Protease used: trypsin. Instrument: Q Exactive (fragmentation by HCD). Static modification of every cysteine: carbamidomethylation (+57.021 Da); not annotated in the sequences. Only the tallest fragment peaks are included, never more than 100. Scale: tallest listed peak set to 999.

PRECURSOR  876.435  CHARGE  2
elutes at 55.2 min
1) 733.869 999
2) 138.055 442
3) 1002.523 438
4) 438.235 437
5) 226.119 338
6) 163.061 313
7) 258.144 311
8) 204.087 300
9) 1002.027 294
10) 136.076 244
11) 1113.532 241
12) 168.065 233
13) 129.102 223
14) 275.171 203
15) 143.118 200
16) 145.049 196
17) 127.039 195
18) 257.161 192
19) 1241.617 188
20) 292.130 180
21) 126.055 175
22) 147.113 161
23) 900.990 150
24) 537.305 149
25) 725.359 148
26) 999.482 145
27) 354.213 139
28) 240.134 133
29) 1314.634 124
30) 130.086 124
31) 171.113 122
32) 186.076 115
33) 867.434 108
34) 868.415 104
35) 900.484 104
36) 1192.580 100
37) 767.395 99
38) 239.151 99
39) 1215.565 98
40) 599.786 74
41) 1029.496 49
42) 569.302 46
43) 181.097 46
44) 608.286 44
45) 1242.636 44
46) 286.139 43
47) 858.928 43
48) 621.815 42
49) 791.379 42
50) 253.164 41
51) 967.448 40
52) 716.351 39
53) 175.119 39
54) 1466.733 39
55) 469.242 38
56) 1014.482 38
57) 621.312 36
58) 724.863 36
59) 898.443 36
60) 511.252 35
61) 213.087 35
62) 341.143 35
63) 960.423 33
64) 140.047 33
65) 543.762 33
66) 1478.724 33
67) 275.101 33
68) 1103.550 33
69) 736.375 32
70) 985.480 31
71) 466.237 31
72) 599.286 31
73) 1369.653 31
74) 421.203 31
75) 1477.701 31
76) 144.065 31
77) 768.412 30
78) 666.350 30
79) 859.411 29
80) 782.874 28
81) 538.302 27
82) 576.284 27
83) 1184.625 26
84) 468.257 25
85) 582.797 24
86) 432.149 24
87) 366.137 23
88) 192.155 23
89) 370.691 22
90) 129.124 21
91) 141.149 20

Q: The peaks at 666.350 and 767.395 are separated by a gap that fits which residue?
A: Measured gap 101.045 versus residue mass 101.048: a match to threonine (T).

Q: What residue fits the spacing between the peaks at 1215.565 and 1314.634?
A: Observed difference: 99.069. Matching residue: valine (V). Residue mass: 99.068.

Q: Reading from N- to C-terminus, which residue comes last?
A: The residue is lysine (K).

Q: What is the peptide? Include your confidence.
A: GIDPQKNTMTEVYQK [0.99]

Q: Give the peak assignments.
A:
147.113,y1+
275.171,y2+
438.235,y3+
537.305,y4+
666.350,y5+
767.395,y6+
898.443,y7+
999.482,y8+
1113.532,y9+
1241.617,y10+
621.312,y10++
1466.733,y12+
733.869,y12++
791.379,y13++
171.113,b2+
286.139,b3+
511.252,b5+
985.480,b9+
543.762,b10++
1215.565,b11+
608.286,b11++
1314.634,b12+
1477.701,b13+
129.102,y1-H2O+
130.086,y1-NH3+
257.161,y2-H2O+
421.203,y3-NH3+
724.863,y12-H2O++
725.359,y12-NH3++
782.874,y13-NH3++
599.286,b11-H2O++
143.118,a2+
258.144,a3+
867.434,precursor-H2O++
213.087,internal DP
226.119,internal PQ
292.130,internal YQ
341.143,internal DPQ
354.213,internal PQK
468.257,internal PQKN
469.242,internal DPQK
569.302,internal PQKNT
136.076,imm. Y
621.815,y10++ isotope

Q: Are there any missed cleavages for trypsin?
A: Missed cleavages: 1; C-terminal to K6.

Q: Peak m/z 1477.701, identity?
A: What appears at m/z 1477.701 is b13+, namely the first 13 residues (GIDPQKNTMTEVY), charge 1+.

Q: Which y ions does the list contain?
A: y1, y2, y3, y4, y5, y6, y7, y8, y9, y10, y12 and y13.